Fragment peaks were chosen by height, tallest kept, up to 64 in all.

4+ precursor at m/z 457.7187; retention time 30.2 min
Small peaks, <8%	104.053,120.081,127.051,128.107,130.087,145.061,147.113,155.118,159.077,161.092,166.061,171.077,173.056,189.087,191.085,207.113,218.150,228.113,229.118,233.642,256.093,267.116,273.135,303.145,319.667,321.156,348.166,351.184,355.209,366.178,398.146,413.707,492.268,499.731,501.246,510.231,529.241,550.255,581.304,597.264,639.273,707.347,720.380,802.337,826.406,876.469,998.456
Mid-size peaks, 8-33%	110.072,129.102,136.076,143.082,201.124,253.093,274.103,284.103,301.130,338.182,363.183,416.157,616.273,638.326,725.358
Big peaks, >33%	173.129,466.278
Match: SLYHDITGDTSGDYRK (near certain)
Molecular formula: C78H118N22O29
Monoisotopic mass: 1826.8435 Da
Matched intensity: 77%
Bonds covered: 11 of 15
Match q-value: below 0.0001
From protein: Annexin A11 (Anxa11, P97384)
Organism: Mus musculus
Precursor neutral mass: 1826.846 Da
Residues the ladder does not order: S1-L2, Y3-H4, G8-D9, Y14-R15
Peak labels: y1 at 147.11 | y3 at 466.28 | y3++ at 233.64 | y4 at 581.30 | y5 at 638.33 | y5++ at 319.67 | y6 at 725.36 | y6++ at 363.18 | y7 at 826.41 | y7++ at 413.71 | y9 at 998.46 | y9++ at 499.73 | y10++ at 550.26 | b2 at 201.12 | b4 at 501.25 | b5 at 616.27 | y1-H2O at 129.10 | y1-NH3 at 130.09 | y6-H2O at 707.35 | a2 at 173.13 | internal SG-H2O at 127.05 | internal SG at 145.06 | internal TG at 159.08 | internal TS-CO at 161.09 | internal TS-H2O at 171.08 | internal GD at 173.06 | internal TS at 189.09 | internal DI at 229.12 | internal HD at 253.09 | internal TGD-H2O at 256.09 | internal YH-CO at 273.14 | internal TGD at 274.10 | internal YH at 301.13 | internal HDI at 366.18 | internal YHD at 416.16 | internal LYHD at 529.24 | imm H at 110.07 | imm Y at 136.08

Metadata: The sample was prepared from Mus musculus. Recorded for this sample: fraction: SAX fraction pH 3. The digesting enzyme was trypsin. Precursors were fragmented using HCD.